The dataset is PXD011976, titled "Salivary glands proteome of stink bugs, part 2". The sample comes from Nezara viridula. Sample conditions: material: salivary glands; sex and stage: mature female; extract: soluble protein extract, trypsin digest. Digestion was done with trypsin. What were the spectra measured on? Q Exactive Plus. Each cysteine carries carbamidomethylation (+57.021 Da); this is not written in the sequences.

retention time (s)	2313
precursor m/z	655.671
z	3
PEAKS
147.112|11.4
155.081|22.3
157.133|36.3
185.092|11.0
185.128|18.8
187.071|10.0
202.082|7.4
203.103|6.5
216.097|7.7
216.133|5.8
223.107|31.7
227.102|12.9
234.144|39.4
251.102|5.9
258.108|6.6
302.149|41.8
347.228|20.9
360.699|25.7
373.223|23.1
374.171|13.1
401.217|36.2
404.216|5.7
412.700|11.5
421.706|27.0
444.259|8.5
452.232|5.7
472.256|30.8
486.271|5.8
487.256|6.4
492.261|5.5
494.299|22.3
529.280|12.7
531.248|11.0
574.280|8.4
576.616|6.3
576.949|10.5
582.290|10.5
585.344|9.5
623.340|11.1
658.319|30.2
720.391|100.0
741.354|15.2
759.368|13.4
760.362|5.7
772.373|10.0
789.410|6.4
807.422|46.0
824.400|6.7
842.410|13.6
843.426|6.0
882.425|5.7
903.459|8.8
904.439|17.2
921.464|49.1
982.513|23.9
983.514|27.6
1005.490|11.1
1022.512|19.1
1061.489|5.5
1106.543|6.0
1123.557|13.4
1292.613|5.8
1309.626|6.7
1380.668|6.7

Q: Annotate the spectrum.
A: y6 = 720.391 | y8 = 921.464 | y7 = 807.422 | internal-PGF = 302.149 | y2 = 234.144 | a2 = 157.133 | internal-PGFV = 401.217 | internal-PGFVA = 472.256 | y6²⁺ = 360.699 | y4 = 494.299 | internal-PG = 155.081 | y3 = 347.228 | y9 = 1022.512 | b2 = 185.128 | y8-NH3 = 904.439 | y16²⁺ = 842.410 | y10 = 1123.557 | internal-PEF = 374.171 | internal-PE = 227.102 | y1 = 147.112 | y5 = 623.340 | y9-NH3 = 1005.490 | internal-SP = 185.092 | internal-GE = 187.071 | b6 = 585.344 | y8-H2O = 903.459 | internal-TN = 216.097 | internal-NS = 202.082 | y12 = 1309.626 | y13 = 1380.668 | internal-AGE = 258.108 | internal-TT = 203.103 | internal-PEFL = 487.256 | y7-H2O = 789.410 | y10-NH3 = 1106.543 | b5 = 486.271 | y2-H2O = 216.133 | y17-NH3²⁺ = 882.425 | y7²⁺ = 404.216 | y8-H2O²⁺ = 452.232

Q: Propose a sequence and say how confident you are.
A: LAPGFVAGETTNSPEFLSK [secure]